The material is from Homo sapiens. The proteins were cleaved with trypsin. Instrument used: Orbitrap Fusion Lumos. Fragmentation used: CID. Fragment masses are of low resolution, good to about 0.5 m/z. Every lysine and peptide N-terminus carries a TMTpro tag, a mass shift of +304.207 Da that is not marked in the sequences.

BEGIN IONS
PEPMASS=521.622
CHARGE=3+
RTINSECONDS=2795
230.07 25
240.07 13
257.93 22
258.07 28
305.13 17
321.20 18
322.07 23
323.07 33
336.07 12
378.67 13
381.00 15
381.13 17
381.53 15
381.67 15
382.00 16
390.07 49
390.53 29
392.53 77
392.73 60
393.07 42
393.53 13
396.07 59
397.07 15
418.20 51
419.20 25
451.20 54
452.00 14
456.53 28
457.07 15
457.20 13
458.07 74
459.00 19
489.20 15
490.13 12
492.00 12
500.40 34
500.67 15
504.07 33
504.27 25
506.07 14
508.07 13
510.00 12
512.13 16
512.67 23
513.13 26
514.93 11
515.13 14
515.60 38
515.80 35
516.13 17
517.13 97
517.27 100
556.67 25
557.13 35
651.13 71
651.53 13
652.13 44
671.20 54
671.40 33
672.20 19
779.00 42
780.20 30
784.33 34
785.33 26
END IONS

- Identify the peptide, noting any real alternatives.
  LVPGLQEAEM(ox)R (prob. 98%)

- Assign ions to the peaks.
  322.07 = y2; 390.07 = y6^2 or a1; 392.53 = b5^2; 418.20 = b1; 451.20 = y3; 489.20 = a2; 515.60 = precursor-18^3; 517.27 = b2; 557.13 = b8^2; 651.13 = y5; 671.20 = b4; 784.33 = b5

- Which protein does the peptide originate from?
  Polycomb group RING finger protein 3 (PCGF3, Q3KNV8), residues 81 to 91.